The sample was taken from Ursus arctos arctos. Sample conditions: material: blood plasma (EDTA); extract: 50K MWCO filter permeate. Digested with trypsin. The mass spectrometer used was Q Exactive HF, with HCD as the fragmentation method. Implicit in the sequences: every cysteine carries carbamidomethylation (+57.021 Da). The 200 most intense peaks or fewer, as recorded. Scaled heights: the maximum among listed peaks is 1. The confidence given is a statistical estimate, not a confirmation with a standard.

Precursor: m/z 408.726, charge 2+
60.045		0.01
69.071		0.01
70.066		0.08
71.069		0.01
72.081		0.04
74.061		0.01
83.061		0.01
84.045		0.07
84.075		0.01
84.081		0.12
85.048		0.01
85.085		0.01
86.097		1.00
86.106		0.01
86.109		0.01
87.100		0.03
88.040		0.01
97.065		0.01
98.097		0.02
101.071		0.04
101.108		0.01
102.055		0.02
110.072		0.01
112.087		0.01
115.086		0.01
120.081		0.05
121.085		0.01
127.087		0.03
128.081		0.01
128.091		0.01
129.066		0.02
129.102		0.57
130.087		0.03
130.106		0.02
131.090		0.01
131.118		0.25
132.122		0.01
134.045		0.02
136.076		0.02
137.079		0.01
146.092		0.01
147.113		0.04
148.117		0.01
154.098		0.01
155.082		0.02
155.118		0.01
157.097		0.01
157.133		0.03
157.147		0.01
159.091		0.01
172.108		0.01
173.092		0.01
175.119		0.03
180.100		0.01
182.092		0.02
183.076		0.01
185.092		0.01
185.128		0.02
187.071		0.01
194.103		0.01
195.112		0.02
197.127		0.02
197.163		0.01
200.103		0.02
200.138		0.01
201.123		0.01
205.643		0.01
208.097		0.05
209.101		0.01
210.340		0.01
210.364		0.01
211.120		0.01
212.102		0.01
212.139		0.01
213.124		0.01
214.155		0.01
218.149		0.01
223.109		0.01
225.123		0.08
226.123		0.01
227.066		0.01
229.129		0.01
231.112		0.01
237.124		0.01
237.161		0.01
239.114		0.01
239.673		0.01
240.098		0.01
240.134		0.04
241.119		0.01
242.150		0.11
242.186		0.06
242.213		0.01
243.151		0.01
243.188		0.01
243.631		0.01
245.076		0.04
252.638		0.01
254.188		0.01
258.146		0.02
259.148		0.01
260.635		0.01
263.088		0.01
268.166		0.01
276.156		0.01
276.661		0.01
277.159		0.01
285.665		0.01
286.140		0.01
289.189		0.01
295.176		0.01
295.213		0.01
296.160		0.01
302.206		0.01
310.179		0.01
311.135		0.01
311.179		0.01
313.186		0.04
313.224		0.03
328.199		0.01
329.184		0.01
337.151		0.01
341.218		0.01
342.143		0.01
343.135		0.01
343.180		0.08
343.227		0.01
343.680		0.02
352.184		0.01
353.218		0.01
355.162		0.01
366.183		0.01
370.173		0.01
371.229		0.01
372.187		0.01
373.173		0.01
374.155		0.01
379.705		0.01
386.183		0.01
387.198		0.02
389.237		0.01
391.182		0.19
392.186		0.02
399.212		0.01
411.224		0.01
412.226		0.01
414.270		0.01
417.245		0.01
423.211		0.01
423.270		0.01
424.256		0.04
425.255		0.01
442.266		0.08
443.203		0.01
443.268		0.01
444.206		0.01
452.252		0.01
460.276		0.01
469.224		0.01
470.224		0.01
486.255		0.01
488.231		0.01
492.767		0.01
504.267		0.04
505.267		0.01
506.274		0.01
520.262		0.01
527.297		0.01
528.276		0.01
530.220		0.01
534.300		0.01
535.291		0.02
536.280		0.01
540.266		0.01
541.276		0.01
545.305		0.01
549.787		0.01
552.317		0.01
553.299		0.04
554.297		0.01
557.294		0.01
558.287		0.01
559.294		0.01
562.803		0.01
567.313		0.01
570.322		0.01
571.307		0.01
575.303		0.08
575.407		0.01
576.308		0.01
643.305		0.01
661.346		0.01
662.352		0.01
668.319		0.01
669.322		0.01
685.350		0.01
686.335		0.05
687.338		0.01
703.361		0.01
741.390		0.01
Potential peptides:
1. QLADLEK - 65%
2. QLALDEK - 10%
3. anything else - 25%
The peaks leave doubt about the order of one residue pair.
Ions assigned (first sequence): 86.10 (Imm-L/I), 129.10 (y1-H2O), 84.08 (Imm-K-NH3), 242.15 (b2), 575.30 (y5), 225.12 (b2-NH3), 84.05 (Imm-E-H2O), 147.11 (y1), 504.27 (y4), 313.19 (b3), 101.07 (a1), 130.09 (y1-NH3), 87.10 (Imm-L/I M+1), 258.15 (y2-H2O), 130.11 (y1-H2O M+1), 102.06 (Imm-E), 371.23 (y3-H2O), 576.31 (y5 M+1), 88.04 (Imm-D), 214.16 (a2), 295.18 (b3-H2O), 101.11 (Imm-K), 557.29 (y5-H2O), 296.16 (b3-NH3), 276.16 (y2), 85.09 (Imm-K-NH3 M+1), 243.15 (b2 M+1), 486.26 (y4-H2O), 85.05 (Imm-E-H2O M+1), 505.27 (y4 M+1), 252.64 (y4²⁺), 148.12 (y1 M+1), 506.27 (y4 M+2), 131.09 (y1-NH3 M+1), 389.24 (y3), 243.63 (y4-H2O²⁺), 277.16 (y2 M+1), 259.15 (y2-H2O M+1)